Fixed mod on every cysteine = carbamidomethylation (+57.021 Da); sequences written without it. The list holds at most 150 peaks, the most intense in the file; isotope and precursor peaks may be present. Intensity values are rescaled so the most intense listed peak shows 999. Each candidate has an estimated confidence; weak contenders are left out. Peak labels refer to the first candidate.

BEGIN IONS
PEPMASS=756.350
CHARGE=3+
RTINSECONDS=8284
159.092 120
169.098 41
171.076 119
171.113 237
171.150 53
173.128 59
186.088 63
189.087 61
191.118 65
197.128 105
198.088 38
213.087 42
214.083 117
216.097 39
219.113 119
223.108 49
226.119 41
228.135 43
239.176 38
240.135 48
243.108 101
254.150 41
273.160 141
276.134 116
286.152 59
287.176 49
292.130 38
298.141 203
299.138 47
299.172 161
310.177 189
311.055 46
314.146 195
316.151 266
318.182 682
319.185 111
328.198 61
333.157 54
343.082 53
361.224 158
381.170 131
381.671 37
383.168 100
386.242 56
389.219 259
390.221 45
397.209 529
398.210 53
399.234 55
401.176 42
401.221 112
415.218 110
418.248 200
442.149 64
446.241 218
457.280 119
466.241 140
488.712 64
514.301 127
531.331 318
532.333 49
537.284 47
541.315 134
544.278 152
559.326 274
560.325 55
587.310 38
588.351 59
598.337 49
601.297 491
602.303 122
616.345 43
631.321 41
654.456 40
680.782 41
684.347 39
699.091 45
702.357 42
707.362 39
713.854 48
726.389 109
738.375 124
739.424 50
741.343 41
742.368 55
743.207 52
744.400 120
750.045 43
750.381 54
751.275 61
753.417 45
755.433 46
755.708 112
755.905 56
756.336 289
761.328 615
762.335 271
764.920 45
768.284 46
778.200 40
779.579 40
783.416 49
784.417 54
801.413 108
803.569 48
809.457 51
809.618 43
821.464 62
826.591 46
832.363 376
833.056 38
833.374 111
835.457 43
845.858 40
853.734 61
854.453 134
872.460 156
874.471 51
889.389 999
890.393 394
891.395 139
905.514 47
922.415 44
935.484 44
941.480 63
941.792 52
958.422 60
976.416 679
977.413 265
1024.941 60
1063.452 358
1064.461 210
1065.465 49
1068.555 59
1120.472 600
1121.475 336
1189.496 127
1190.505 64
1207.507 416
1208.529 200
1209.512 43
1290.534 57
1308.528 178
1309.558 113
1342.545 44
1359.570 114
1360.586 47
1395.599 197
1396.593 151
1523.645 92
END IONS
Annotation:
310.177	y_2
397.209	y_3
544.278	y_4
601.297	y_5
761.328	y_6
381.170	y_6(2+)
832.363	y_7
889.389	y_8
976.416	y_9
488.712	y_9(2+)
1063.452	y_10
1120.472	y_11
1207.507	y_12
1395.599	y_14
1523.645	y_16
171.113	b_2
318.182	b_3
389.219	b_4
446.241	b_5
559.326	b_6
616.345	b_7
744.400	b_9
872.460	b_11
958.422	y_9-18
1189.496	y_12-18
1290.534	y_13-18
845.858	y_19-18(2+)
541.315	b_6-18
598.337	b_7-18
726.389	b_9-18
783.416	b_10-18
854.453	b_11-18
941.480	b_12-18
361.224	a_4
418.248	a_5
531.331	a_6
588.351	a_7
171.076	int ST-18
186.088	int GGA
189.087	int ST
191.118	int FA-28
198.088	int GAS-18
216.097	int GAS
219.113	int FA
228.135	int GLG
243.108	int GGAG
276.134	int FAG
292.130	int GFS
299.172	int AGLG
319.185	b_3+i
381.671	y_6(2+)+i
390.221	b_4+i
398.210	y_3+i
532.333	a_6+i
560.325	b_6+i
602.303	y_5+i
762.335	y_6+i
890.393	y_8+i
891.395	y_8+2i
977.413	y_9+i
1064.461	y_10+i
1065.465	y_10+2i
1121.475	y_11+i
1190.505	y_12-18+i
1396.593	y_14+i
Proposed peptides: {"GLFAGLGGAGASTSGSSGACGFSYK": "90%"}
Bond coverage: 19 of 24; Source protein: Melanoma-associated antigen D2 (MAGED2, Q9UNF1); Residues: 582-606; Organism: Homo sapiens

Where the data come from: Sample: Homo sapiens. Recorded for this sample: material: glioblastoma cell line cells. The method of fragmentation was HCD.